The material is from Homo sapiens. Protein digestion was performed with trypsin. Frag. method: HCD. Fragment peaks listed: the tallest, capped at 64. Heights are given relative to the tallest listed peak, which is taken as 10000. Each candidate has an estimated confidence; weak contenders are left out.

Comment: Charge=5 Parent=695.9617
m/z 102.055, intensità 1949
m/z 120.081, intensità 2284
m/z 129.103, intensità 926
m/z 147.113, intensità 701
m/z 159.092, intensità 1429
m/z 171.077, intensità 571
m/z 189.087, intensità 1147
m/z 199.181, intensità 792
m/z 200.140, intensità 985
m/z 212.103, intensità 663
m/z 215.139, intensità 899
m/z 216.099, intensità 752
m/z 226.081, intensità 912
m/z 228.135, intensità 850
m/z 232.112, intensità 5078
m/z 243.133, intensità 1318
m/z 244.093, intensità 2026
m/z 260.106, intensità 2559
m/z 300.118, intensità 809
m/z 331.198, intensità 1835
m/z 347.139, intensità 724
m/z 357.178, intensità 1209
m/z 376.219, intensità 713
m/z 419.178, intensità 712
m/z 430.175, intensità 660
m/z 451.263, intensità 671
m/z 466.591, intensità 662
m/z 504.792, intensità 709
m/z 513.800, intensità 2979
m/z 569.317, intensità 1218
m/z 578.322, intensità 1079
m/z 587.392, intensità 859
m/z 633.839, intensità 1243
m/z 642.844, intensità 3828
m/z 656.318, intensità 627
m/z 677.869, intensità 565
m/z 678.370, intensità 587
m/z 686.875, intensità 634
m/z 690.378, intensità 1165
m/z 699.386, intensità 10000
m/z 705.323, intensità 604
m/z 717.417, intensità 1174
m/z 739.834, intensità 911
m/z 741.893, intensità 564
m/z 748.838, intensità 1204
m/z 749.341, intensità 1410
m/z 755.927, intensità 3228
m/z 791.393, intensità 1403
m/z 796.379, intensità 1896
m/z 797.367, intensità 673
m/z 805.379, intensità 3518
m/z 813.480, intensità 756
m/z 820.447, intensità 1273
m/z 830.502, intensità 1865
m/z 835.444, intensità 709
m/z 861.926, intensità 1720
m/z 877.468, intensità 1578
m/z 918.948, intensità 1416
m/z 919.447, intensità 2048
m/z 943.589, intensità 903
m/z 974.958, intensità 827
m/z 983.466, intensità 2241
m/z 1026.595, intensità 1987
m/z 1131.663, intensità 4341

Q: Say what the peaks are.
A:
699.386: y(12)++
642.844: y(11)++
805.379: b(14)++
755.927: y(13)++
513.800: y(9)++
120.081: F immonium
983.466: b(17)++
919.447: b(16)++ isotope
244.093: internal-NE
1026.595: y(9)
102.055: E immonium
796.379: b(14)-H2O++
331.198: y(3)
861.926: b(15)++
877.468: y(15)++
918.948: b(16)++
749.341: b(13)++ isotope
243.133: internal-EI
820.447: y(14)++
633.839: y(11)-H2O++
569.317: y(10)-H2O++
357.178: internal-INE
748.838: b(13)++
690.378: y(12)-H2O++
189.087: b(2)
578.322: y(10)++
200.140: internal-IN-CO
129.103: y(1)-H2O
226.081: internal-NE-H2O
739.834: b(13)-H2O++
215.139: internal-EI-CO
587.392: y(5)
228.135: internal-IN
974.958: b(17)-NH3++
300.118: b(3)-H2O
216.099: internal-NE-CO
419.178: b(4)
504.792: y(9)-H2O++
147.113: y(1)
212.103: internal-PN
466.591: y(12)+++
705.323: b(12)++
171.077: b(2)-H2O

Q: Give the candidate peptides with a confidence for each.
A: STETFKKEDDLDSLINEILEEPNLDKKPSK - near certain, 99%

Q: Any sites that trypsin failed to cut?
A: Yes; the enzyme missed 3, after K6, K7 and K26.

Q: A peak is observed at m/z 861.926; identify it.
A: The peak at m/z 861.926 belongs to b(15)++, i.e. the first 15 residues (STETFKKEDDLDSLI), charge 2+.

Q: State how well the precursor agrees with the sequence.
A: Theoretical m/z = 695.9596, thus error = +3.0 ppm.

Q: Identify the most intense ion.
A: m/z 699.386, ion y(12)++, the last 12 residues (LEEPNLDKKPSK), charge 2+.